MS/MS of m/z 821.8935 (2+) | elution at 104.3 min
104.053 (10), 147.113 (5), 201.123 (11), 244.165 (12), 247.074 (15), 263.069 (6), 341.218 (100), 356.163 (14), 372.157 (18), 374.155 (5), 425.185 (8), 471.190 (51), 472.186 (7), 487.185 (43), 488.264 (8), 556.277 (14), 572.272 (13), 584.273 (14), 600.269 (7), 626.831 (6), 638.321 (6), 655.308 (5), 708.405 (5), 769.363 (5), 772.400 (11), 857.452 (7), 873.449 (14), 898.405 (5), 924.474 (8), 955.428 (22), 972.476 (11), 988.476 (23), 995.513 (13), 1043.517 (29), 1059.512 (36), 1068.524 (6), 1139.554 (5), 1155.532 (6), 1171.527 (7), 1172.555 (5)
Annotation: y1 (147.113), y2 (244.165), y3 (341.218), y7 (772.400), y8 (873.449), y9 (988.476), y10 (1059.512), b3 (356.163), b4 (471.190), b5 (584.273), b6 (655.308), b11 (1155.532), y7-64 (708.405), y9-64 (924.474), y10-64 (995.513), a5 (556.277), int. MD (247.074), imm M (104.053)
Possible sequences:
1. [Gln->pyro-Glu]-QLMDIADTGNIM[Oxidation]PPK [very high, 99%]
Elemental formula: C70H115N17O24S2
Precursor neutral mass: 1641.772 Da
Order taken from the database: Q1-M3, G9-I11
Apparently also in the isolation window: LGIPTALTNDANAAAIGEMTYGAAR, charge 3, m/z 821.41; its peaks: y6 (638.321), y7 (769.363), y8 (898.405), y9 (955.428), y11 (1139.554)

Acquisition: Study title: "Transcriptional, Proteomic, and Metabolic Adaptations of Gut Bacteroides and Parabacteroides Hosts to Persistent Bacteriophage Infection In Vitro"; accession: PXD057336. The protease used was trypsin. Instrument: Orbitrap Exploris 480 (fragmentation by HCD).